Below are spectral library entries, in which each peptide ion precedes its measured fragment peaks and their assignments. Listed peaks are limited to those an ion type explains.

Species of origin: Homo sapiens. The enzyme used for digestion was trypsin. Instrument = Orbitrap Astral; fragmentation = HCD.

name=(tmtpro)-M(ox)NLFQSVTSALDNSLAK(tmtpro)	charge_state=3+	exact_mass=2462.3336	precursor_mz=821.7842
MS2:
• 120.080; 29 <immonium F>
• 276.136; 16 <int(FQ)>
• 451.319; 58 <y1>
• 452.252; 27 <b1>
• 522.358; 100 <y2>
• 566.294; 41 <b2>
• 635.443; 34 <y3>
• 679.375; 52 <b3>
• 722.478; 26 <y4>
• 826.453; 45 <b4>
• 836.514; 19 <y5>
• 890.509; 15 <b5-CH4SO>
• 951.559; 25 <y6>
• 954.500; 50 <b5>
• 1023.523; 20 <b6-H2O>
Estimated probability: 0.99

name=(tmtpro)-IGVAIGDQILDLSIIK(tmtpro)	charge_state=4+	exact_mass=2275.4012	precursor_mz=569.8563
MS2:
• 201.122; 17 <int(LS)>
• 244.092; 11 <int(DQ)>
• 286.140; 10 <int(IGD)>
• 301.112; 20 <int(GDQ)>
• 451.322; 100 <y1>
• 475.319; 14 <b2>
• 546.394; 10 <a3>
• 564.402; 71 <y2>
• 574.387; 17 <b3>
• 645.425; 96 <b4>
• 731.450; 10 <y10++>
• 758.507; 30 <b5>
• 1058.613; 15 <b8>
• 1461.882; 17 <y10>
Estimated probability: 0.99

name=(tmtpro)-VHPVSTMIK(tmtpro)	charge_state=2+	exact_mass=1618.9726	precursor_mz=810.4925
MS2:
• 110.071; 10 <immonium H>
• 235.118; 8 <int(HP)>
• 305.213; 21 <whole tag>
• 334.185; 10 <int(HPV)>
• 376.287; 30 <a1>
• 385.209; 9 <int(PVST)>
• 404.282; 100 <b1>
• 451.321; 54 <y1>
• 513.346; 26 <a2>
• 540.334; 6 <y7++>
• 541.341; 65 <b2>
• 564.405; 11 <y2>
• 599.849; 15 <y8-H2O++>
• 608.857; 6 <y8++>
• 638.393; 10 <b3>
• 695.441; 19 <y3>
• 709.466; 11 <a4>
• 737.460; 14 <b4>
• 796.488; 8 <y4>
• 883.520; 29 <y5>
• 1038.571; 8 <b7-H2O>
• 1056.577; 11 <b7>
• 1079.644; 53 <y7>
• 1169.679; 9 <b8>
• 1198.698; 10 <y8-H2O>
• 1216.702; 12 <y8>
Estimated probability: 0.99